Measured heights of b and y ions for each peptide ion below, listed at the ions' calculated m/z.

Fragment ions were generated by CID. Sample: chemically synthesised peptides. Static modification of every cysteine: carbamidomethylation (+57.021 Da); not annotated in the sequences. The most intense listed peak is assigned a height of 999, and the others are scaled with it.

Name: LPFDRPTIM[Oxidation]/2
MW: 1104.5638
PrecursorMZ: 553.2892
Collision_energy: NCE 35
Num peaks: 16
166.053 20 y1
211.144 40 b2
279.137 10 y2
358.213 20 b3
448.221 50 y7^2
470.766 20 b8^2
473.239 30 b4
477.238 40 y4
496.747 999 y8^2
629.341 40 b5
633.339 50 y5
748.366 90 y6
827.441 30 b7
895.434 210 y7
940.525 60 b8
992.487 30 y8

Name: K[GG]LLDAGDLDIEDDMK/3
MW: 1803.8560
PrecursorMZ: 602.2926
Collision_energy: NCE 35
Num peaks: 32
278.153 50 y2
328.192 30 b5^2
356.229 70 b2
375.671 170 y6^2
393.180 40 y3
414.217 70 b7^2
433.184 80 y7^2
469.313 100 b3
470.759 430 b8^2
489.726 140 y8^2
508.207 220 y4
528.272 599 b9^2
547.240 60 y9^2
575.750 190 y10^2
584.340 829 b4
584.814 999 b10^2
611.269 10 y11^2
637.250 749 y5
649.335 190 b11^2
655.377 50 b5
668.782 50 y12^2
706.849 50 b12^2
712.399 50 b6
725.324 60 y13^2
750.334 330 y6
764.362 70 b13^2
827.426 290 b7
829.883 110 b14^2
865.361 460 y7
940.510 40 b8
978.445 30 y8
1055.537 100 b9

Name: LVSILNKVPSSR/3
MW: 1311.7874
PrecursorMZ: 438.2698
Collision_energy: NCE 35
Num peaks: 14
213.160 110 b2
223.622 170 y4^2
349.183 30 y3
384.753 210 b7^2
394.225 20 y7^2
413.276 10 b4
446.236 999 y4
450.767 50 y8^2
482.813 10 b9^2
507.309 20 y9^2
550.825 919 y10^2
600.359 40 y11^2
768.498 170 b7
867.566 60 b8